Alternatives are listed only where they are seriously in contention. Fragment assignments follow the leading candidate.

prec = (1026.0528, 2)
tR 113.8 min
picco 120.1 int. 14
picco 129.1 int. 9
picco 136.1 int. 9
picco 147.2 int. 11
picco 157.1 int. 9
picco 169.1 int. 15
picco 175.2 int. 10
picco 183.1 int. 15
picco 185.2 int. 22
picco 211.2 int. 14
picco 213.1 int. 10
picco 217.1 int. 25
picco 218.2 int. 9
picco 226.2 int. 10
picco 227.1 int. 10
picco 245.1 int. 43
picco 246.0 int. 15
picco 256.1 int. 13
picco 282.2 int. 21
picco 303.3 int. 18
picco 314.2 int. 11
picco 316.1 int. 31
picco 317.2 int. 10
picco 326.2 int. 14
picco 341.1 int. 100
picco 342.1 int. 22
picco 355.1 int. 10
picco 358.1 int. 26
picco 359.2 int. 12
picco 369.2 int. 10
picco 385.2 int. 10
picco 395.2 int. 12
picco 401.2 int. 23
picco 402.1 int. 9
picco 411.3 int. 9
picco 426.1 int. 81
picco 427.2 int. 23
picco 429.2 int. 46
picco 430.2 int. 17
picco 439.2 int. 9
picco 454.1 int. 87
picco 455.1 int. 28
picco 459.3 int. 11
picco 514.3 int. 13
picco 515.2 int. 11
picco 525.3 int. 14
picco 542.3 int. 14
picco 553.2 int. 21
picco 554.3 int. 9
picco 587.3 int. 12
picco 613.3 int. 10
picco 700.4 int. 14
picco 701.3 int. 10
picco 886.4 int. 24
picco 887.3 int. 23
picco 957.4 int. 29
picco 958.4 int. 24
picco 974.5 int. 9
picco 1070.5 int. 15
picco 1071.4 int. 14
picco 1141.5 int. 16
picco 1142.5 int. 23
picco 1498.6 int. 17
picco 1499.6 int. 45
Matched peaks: none made
ID: no confident match
Precursor neutral mass: 2050.091 Da

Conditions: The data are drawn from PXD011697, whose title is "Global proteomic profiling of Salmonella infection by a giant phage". Material from Salmonella phage SPN3US was analysed. Sample details: material: cells; medium: M9CA medium with glucose. The sample was digested using trypsin. MS/MS acquired on Orbitrap Fusion Lumos. Fragments were measured at unit resolution, so match them within 0.5 m/z.